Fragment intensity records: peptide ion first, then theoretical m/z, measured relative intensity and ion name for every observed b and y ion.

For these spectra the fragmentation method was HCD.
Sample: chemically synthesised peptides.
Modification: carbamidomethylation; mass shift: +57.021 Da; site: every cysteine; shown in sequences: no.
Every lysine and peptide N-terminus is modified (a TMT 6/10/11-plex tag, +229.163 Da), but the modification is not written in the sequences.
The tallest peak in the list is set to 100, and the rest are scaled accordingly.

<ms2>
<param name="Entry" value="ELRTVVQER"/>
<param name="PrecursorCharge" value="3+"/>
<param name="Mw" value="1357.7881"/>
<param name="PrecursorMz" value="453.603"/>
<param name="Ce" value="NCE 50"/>
<mz>175.119 304.162 314.703 359.213 365.226 414.761 432.220 464.295 472.297 500.799 531.289 628.398 630.357 729.446 731.405 828.514</mz>
<intensity>100 12 28 99 17 7 19 2 28 2 29 3 13 2 13 3</intensity>
<assignment>"y1" "y2" "b3^2+" "b1" "b4^2+" "b5^2+" "y3" "b6^2+" "b2" "y8^2+" "y4" "b3" "y5" "b4" "y6" "b5"</assignment>
</ms2>

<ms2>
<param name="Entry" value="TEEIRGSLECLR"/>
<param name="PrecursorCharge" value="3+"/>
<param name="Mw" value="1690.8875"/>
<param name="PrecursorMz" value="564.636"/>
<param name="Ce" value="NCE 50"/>
<mz>175.119 288.203 331.218 429.748 448.234 458.258 460.260 501.775 552.303 558.317 577.276 589.303 622.838 690.360 702.387 777.392 834.414</mz>
<intensity>100 14 34 9 22 3 77 14 4 3 18 65 9 11 11 9 36</intensity>
<assignment>"y1" "y2" "b1" "b5^2+" "y3" "b6^2+" "b2" "b7^2+" "y9^2+" "b8^2+" "y4" "b3" "b9^2+" "y5" "b4" "y6" "y7"</assignment>
</ms2>

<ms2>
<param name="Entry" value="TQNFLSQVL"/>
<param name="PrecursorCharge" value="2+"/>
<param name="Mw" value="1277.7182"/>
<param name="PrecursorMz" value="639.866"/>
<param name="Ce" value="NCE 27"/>
<mz>132.102 231.170 359.229 446.261 573.319 720.388 833.472 920.504 1048.562 1147.631</mz>
<intensity>7 39 4 4 41 100 88 32 100 4</intensity>
<assignment>"y1" "y2" "y3" "y4" "b3" "b4" "b5" "b6" "b7" "b8"</assignment>
</ms2>

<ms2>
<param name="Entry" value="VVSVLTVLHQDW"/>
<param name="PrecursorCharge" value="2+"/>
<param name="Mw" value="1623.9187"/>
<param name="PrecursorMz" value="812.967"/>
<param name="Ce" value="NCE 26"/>
<mz>205.097 329.239 428.307 448.183 515.339 585.242 589.379 614.407 653.408 698.326 710.922 727.492 797.394 828.539 898.442 927.608 1011.526 1040.692 1177.751 1197.626 1296.695</mz>
<intensity>5 4 4 10 3 39 31 9 78 17 100 12 4 17 5 25 4 66 12 4 7</intensity>
<assignment>"y1" "b1" "b2" "y3" "b3" "y4" "b9^2+" "b4" "b10^2+" "y5" "b11^2+" "b5" "y6" "b6" "y7" "b7" "y8" "b8" "b9" "y10" "y11"</assignment>
</ms2>

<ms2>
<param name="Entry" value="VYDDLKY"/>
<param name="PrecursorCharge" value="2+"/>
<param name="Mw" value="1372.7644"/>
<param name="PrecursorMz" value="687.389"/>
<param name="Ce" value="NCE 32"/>
<mz>329.239 492.302 539.339 596.853 607.329 652.423 722.356 767.450 835.440 882.477 1045.540</mz>
<intensity>52 17 22 43 63 77 100 57 19 22 74</intensity>
<assignment>"b1" "b2" "y2" "b6^2+" "b3" "y3" "b4" "y4" "b5" "y5" "y6"</assignment>
</ms2>